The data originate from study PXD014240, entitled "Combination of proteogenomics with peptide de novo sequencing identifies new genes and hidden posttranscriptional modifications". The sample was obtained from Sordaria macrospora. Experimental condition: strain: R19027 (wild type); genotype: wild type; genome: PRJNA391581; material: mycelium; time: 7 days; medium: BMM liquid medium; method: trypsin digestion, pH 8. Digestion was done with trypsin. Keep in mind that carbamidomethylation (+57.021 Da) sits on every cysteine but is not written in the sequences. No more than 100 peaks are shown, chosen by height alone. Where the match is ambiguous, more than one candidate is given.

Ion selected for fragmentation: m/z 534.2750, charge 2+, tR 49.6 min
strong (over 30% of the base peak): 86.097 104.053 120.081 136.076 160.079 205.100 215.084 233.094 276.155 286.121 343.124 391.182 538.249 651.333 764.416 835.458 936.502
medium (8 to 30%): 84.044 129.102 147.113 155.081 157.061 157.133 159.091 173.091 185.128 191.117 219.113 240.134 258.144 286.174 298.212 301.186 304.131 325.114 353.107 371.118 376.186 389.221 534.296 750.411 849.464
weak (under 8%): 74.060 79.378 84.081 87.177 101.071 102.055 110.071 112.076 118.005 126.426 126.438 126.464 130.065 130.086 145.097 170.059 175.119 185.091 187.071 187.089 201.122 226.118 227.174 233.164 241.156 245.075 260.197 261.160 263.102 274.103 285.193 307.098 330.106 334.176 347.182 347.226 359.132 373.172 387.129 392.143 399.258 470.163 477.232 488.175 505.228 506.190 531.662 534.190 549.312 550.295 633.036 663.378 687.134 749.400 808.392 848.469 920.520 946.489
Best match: MTAILFDEK
Certainty: almost certain, 99%
Other contenders: nothing close
PTMs: none | Chemical formula: C48H78N10O15S | Calculated mass: 1066.5369 Da | Error: -1.3 ppm | Matched intensity: 65% | Protein match: Leukotriene A-4 hydrolase homolog (SMACR_09169, A0A8S9A0X3) | Protein positions: 432-440 | Neutral mass: 1066.535 Da | Order not fixed by the main ion series: none
Peak annotations:
* 74.060 = imm T
* 84.044 = imm E-H2O
* 84.081 = imm K-NH3
* 86.097 = imm L/I
* 102.055 = imm E
* 104.053 = imm M
* 120.081 = imm F
* 129.102 = y1-H2O
* 130.086 = y1-NH3
* 145.097 = internal TA-CO
* 147.113 = y1
* 155.081 = internal TA-H2O
* 157.133 = internal AI-CO
* 173.091 = internal TA
* 185.128 = internal AI
* 205.100 = a2
* 215.084 = b2-H2O
* 227.174 = internal IL
* 233.094 = b2
* 233.164 = internal LF-CO
* 245.075 = internal DE
* 258.144 = y2-H2O
* 261.160 = internal LF
* 263.102 = internal FD
* 276.155 = y2
* 286.121 = b3-H2O
* 286.174 = internal TAI
* 298.212 = internal AIL
* 304.131 = b3
* 373.172 = y3-H2O
* 376.186 = internal LFD
* 391.182 = y3
* 392.143 = internal FDE
* 399.258 = internal TAIL
* 505.228 = internal LFDE
* 538.249 = y4
* 651.333 = y5
* 764.416 = y6
* 835.458 = y7
* 936.502 = y8